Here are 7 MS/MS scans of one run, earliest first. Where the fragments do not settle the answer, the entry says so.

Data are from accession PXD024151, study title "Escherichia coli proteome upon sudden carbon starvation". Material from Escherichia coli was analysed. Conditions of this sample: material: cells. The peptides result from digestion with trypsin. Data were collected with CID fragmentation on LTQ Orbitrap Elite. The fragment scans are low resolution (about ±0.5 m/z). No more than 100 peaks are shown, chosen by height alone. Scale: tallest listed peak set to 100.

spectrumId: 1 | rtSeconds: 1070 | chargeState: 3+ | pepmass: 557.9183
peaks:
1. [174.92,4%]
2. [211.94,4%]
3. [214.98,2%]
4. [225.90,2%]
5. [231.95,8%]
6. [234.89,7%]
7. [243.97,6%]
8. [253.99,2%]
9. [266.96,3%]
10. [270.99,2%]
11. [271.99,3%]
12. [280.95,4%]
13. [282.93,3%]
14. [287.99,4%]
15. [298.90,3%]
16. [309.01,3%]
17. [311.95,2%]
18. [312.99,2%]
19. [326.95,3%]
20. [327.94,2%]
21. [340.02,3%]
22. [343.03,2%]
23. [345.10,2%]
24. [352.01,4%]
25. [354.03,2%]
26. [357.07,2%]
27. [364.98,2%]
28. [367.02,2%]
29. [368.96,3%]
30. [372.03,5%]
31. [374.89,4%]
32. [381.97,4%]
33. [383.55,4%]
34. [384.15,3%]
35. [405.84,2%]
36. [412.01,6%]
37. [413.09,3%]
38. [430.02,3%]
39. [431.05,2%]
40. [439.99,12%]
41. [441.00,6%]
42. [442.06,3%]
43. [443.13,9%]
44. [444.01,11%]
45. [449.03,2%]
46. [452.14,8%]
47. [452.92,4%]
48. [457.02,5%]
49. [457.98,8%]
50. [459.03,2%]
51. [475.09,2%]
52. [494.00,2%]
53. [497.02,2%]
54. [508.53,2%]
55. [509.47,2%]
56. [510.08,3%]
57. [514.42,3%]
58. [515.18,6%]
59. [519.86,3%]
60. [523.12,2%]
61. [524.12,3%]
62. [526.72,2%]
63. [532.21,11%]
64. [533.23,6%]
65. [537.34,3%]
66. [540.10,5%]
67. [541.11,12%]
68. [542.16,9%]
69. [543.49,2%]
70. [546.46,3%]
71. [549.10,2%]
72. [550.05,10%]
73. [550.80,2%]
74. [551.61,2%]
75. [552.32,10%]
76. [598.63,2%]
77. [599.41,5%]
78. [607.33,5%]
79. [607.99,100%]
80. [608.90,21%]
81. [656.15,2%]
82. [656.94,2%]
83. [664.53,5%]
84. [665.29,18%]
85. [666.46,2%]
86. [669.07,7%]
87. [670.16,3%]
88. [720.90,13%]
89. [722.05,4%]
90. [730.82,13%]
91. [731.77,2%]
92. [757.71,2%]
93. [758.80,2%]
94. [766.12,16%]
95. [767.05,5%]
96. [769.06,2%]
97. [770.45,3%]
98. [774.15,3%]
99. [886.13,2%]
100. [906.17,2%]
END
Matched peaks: nothing assigned
Proposed peptides: no reliable match

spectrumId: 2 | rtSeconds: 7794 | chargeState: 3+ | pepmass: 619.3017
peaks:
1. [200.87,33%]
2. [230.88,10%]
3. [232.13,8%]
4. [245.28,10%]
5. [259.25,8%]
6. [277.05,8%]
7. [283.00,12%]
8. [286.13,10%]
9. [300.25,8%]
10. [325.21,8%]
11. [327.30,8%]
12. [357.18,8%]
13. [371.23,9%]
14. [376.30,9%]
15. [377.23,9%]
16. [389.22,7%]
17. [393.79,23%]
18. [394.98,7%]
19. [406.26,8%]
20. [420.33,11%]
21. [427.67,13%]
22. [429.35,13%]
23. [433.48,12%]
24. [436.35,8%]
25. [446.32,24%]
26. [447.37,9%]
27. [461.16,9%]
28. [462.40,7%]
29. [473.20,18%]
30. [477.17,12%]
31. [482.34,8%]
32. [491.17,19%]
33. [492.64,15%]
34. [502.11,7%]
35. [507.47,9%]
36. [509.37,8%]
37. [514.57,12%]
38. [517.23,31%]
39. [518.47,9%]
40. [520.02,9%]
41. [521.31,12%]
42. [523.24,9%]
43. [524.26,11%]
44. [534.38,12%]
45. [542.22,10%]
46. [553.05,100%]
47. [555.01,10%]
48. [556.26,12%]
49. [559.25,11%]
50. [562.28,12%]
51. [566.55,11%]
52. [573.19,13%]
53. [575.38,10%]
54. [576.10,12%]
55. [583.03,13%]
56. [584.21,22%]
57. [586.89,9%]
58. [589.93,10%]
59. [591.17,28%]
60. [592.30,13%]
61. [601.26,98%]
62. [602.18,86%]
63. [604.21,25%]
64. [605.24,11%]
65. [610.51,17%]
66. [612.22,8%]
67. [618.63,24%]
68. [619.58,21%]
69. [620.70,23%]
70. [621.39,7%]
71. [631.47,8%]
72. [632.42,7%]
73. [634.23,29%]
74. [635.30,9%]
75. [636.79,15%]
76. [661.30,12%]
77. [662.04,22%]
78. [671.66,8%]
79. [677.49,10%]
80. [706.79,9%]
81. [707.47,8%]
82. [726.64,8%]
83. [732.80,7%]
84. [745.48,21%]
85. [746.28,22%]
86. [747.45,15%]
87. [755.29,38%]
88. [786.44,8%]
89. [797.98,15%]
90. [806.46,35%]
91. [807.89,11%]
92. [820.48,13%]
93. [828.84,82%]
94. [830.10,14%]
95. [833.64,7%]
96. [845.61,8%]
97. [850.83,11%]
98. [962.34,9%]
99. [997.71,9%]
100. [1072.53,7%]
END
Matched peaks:
y15^2	828.84
y14^2	755.29
b2	200.87
y5	517.23
y4	446.32
y12^2	662.04
y7	745.48
b10^2	556.26
y4 13C	447.37
y6	631.47
y13^2	726.64
b7	786.44
y11^2	612.22
y3	389.22
Proposed peptides:
1) AEFGEVDILVNNAGITR and a calcium ion in place of two protons (+37.947 Da), position not fixed by the fragments | probable
Source protein: 3-oxoacyl-[acyl-carrier-protein] reductase FabG (fabG, P0AEK2); Protein positions: 75-91

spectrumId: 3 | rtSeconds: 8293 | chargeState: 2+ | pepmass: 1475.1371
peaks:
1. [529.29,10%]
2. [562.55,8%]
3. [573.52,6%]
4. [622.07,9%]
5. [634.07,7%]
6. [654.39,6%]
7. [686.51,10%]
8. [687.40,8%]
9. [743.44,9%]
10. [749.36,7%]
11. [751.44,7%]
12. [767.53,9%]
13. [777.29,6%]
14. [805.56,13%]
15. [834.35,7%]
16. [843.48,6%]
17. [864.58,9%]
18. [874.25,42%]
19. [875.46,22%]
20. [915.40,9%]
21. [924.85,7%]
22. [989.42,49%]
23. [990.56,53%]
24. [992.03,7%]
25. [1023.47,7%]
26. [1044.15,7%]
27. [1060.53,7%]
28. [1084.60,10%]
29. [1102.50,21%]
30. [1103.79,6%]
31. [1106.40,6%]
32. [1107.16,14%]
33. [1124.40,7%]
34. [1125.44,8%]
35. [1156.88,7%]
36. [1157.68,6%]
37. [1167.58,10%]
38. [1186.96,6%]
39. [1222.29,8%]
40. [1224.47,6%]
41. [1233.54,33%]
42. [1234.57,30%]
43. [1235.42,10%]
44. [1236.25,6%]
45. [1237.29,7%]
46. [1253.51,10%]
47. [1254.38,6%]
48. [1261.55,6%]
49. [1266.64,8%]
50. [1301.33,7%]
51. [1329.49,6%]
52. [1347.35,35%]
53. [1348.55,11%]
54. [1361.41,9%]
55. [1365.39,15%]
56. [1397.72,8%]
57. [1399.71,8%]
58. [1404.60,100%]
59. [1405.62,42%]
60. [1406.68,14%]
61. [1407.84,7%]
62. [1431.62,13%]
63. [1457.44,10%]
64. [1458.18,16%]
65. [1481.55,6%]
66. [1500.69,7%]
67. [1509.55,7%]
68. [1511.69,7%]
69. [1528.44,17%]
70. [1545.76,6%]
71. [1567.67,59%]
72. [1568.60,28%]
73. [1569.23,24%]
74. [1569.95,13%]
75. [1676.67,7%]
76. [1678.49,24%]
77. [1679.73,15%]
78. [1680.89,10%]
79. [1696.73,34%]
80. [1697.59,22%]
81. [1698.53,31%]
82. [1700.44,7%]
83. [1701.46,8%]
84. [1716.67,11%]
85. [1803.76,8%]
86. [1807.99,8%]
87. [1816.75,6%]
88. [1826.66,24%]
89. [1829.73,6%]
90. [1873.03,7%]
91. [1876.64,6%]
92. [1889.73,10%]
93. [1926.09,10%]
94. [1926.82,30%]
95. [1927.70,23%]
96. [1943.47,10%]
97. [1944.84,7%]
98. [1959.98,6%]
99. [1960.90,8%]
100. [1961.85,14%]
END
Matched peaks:
y13	1404.60
y14	1567.67
y18-18^2	990.56
y9	989.42
y13 13C	1405.62
y8	874.25
y15	1696.73
y11	1233.54
b17-18	1698.53
y11 13C	1234.57
y17	1926.82
y14 13C	1568.60
y17 13C	1927.70
y15 13C	1697.59
y10	1102.50
b15-17	1528.44
b14-17	1365.39
b17	1716.67
y6	686.51
b13	1253.51
y7	743.44
b12	1124.40
b12-18	1106.40
b18-18	1829.73
y12-18	1329.49
b13 13C	1254.38
Proposed peptides:
1) GGDGN[-17.0265]YGYNAATEEYGNMIDMGILDPTK | unlikely

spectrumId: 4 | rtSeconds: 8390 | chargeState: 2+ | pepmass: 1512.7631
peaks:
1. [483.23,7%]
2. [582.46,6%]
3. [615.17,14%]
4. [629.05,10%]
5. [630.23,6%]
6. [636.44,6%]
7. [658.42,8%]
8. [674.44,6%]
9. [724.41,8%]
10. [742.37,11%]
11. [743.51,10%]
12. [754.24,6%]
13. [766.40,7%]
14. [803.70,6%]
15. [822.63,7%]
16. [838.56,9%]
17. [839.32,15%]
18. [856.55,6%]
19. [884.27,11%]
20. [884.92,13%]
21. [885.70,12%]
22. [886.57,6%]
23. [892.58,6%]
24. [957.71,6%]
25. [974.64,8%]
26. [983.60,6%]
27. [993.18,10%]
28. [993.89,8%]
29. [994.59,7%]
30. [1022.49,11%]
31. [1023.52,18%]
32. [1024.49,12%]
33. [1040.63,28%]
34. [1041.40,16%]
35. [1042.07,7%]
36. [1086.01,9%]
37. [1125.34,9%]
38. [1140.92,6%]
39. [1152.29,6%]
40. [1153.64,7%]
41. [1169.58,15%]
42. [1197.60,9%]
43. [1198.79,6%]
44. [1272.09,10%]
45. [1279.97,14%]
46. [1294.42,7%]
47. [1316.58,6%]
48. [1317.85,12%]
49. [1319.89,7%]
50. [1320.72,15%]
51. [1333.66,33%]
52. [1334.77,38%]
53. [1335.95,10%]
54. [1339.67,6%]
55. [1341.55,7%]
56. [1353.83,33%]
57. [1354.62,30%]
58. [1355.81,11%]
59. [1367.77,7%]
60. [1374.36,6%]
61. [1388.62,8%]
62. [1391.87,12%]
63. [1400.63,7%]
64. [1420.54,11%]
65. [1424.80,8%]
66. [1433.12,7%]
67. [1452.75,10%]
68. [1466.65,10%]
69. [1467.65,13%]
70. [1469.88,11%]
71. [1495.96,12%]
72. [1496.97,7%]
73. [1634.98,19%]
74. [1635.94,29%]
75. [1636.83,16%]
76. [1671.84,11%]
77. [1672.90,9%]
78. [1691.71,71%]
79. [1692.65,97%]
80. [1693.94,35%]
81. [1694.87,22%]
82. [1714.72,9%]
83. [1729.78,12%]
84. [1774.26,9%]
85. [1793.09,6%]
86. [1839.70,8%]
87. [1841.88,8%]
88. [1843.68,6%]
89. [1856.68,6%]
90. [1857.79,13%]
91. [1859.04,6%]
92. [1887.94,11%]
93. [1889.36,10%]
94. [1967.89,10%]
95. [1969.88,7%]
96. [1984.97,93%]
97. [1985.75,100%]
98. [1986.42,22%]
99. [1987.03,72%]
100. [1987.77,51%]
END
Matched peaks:
y19	1984.97
y16	1691.71
y12	1353.83
b14	1333.66
b11 or y9	1040.63
y15	1634.98
b11-17 or y9-17	1023.52
b9-17	839.32
y7	884.27
b11-18 or y9-18	1022.49
y18	1887.94
b16-18	1469.88
b18	1671.84
b8	742.37
y19^2	993.18
b21-17 or y19-17	1967.89
y13	1466.65
b18 13C	1672.90
b9-18	838.56
b8-18	724.41
b5	483.23
b14-17	1316.58
b9	856.55
y8	983.60
Proposed peptides:
1) LQVAAGMANPSPPVGPALGQQGVNIMEFCK | probable
Explained intensity: 30%; Source protein: Large ribosomal subunit protein uL11 (rplK, P0A7J9); Protein positions: 11-40; Residues whose order the peaks leave open: L1-A5, G6-A8, P10-S11, P13-V14, P16-A17, G19-G22, N24-K30

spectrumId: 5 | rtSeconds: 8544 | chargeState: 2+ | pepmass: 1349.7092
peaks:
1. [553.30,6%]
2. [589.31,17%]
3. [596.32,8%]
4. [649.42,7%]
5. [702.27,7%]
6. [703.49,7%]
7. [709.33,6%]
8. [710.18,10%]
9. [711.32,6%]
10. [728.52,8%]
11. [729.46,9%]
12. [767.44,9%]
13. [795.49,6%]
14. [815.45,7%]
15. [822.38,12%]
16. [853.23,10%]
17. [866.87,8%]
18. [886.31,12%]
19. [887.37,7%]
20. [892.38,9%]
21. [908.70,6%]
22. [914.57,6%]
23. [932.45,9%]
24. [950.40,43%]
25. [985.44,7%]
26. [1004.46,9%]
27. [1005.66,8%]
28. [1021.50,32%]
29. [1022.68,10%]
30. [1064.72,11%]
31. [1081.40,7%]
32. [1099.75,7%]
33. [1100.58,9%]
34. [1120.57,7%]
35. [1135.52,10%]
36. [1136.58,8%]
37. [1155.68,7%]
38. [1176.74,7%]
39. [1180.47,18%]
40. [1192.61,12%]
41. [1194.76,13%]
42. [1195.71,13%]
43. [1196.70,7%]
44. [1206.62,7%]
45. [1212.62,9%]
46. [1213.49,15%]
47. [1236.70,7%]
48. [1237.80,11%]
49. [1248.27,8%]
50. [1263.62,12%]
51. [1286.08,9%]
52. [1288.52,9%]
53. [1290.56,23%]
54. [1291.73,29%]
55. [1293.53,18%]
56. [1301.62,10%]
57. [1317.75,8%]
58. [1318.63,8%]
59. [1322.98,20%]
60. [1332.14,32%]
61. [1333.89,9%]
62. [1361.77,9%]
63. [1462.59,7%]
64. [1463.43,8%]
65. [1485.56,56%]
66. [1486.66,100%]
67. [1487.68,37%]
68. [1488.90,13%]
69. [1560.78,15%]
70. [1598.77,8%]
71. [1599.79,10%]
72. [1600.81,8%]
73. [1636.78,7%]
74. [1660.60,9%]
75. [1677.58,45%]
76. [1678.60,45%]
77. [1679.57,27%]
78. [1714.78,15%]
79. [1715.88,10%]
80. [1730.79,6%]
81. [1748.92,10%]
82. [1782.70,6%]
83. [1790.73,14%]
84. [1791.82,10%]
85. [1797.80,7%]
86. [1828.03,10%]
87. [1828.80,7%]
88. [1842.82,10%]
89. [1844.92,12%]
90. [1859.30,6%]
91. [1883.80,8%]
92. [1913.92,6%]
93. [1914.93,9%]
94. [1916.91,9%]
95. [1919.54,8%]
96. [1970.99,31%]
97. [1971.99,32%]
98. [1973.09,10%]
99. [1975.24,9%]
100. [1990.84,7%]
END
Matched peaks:
y16	1486.66
y16 13C	1487.68
b12-18	1291.73
y7	589.31
y18	1714.78
b11-17	1195.71
b11-18	1194.76
y10	886.31
y17	1599.79
y18 13C	1715.88
y19	1828.03
b8-18	853.23
b11	1212.62
b7-17	767.44
y20	1914.93
y17 13C	1600.81
b18	1883.80
b11-17 13C	1196.70
y10 13C	887.37
y8	702.27
b10-18	1081.40
y11	985.44
y9	815.45
y19^2	914.57
Proposed peptides:
1) TQVLNDISLDIPSGQ[+0.9840]MVALLGPSGSGK | likely

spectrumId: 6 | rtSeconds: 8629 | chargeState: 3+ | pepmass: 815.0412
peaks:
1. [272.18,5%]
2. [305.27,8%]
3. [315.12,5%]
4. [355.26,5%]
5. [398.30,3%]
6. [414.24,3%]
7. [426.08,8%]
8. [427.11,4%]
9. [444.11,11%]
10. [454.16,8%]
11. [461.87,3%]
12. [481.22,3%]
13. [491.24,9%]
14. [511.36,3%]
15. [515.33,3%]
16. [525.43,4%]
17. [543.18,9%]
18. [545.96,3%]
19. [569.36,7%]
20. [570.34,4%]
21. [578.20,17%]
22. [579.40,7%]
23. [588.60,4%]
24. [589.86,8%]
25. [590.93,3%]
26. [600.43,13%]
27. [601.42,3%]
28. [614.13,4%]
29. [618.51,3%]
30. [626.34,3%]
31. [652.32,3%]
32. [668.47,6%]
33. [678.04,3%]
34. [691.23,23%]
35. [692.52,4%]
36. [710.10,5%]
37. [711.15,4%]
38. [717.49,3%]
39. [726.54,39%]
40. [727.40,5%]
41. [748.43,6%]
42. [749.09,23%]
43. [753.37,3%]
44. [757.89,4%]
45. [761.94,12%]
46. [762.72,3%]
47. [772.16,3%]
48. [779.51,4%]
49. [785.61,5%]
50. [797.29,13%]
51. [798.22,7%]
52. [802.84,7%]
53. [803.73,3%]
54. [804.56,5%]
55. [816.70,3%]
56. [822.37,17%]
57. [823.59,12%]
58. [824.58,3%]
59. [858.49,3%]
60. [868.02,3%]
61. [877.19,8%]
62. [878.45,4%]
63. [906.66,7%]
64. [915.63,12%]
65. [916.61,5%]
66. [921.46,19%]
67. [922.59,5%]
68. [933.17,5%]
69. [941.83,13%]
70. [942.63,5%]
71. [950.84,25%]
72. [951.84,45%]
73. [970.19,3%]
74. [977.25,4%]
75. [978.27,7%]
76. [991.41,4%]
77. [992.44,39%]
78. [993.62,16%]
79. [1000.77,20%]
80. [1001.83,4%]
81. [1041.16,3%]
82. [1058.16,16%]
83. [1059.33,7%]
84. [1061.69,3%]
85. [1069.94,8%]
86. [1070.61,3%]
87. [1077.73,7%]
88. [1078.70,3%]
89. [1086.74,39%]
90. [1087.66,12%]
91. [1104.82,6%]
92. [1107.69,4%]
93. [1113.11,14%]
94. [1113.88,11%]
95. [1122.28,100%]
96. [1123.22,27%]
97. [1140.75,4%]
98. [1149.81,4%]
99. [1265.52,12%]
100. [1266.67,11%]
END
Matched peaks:
y23^2	1122.28
y22^2	1086.74
b15^2	726.54
y10	992.44
y19^2	950.84
y7	691.23
y20^2	1000.77
y9	921.46
y8	822.37
y6	578.20
y10 13C	993.62
y21^2	1058.16
y19-18^2	941.83
b16^2	761.94
y13	1265.52
y18^2	915.63
y13 13C	1266.67
b5	444.11
b6	543.18
y5	491.24
b5-18	426.08
y3	305.27
b12^2	589.86
b22^2	1069.94
y6 13C	579.40
y9 13C	922.59
b7	614.13
y17^2	858.49
Proposed peptides:
1) AEAGDVANAILDGTDAVMLSGESAK with a calcium ion in place of two protons (+37.947 Da) (unlocalised) | probable
Source protein: Pyruvate kinase I (pykF, P0AD62); Protein positions: 293-317

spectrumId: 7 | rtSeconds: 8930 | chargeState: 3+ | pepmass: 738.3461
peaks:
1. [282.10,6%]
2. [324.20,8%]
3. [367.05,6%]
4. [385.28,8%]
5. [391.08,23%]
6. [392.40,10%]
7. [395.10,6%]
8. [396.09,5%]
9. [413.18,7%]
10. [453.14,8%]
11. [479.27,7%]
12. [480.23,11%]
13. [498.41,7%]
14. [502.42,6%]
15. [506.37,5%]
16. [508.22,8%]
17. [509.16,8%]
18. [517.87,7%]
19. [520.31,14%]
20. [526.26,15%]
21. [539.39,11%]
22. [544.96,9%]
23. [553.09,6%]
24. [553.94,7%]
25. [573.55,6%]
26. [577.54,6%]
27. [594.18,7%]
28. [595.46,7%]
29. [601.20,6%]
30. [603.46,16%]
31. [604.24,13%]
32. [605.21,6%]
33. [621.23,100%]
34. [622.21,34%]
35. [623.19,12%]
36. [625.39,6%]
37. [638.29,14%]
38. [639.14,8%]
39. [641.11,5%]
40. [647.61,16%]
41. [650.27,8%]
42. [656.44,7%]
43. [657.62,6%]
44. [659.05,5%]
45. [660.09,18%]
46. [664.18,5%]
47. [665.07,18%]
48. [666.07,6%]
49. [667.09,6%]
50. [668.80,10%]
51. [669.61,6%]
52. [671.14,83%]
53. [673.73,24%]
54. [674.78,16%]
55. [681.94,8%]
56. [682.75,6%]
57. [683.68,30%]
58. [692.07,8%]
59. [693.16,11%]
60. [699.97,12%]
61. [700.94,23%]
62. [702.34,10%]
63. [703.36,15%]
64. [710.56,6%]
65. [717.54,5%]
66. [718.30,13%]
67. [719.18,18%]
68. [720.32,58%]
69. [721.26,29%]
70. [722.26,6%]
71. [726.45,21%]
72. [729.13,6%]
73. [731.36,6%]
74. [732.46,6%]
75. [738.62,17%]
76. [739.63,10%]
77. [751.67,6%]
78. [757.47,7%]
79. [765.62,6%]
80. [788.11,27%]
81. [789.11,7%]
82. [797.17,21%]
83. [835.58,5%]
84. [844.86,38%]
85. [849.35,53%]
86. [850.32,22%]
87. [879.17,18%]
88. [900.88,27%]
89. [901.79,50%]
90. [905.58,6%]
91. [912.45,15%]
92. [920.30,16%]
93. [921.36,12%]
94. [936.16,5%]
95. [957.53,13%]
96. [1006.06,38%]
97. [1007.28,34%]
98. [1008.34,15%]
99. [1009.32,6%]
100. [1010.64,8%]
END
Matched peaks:
y5	621.23
y7	849.35
y15^2	844.86
y18^2	1006.06
y5 13C	622.21
y16^2	900.88
y12^2 or b13-18^2	673.73
y3	391.08
y7 13C	850.32
y6-17	719.18
y8	920.30
b5	526.26
b12-18^2	638.29
y17^2	957.53
b5-18	508.22
b4	413.18
b4-18	395.10
Proposed peptides:
1) DSPILILDEATSALDTESER, carrying a calcium ion in place of two protons (+37.947 Da) at an undetermined site | probable
Source protein: ATP-dependent lipid A-core flippase (msbA, P60753); Protein positions: 498-517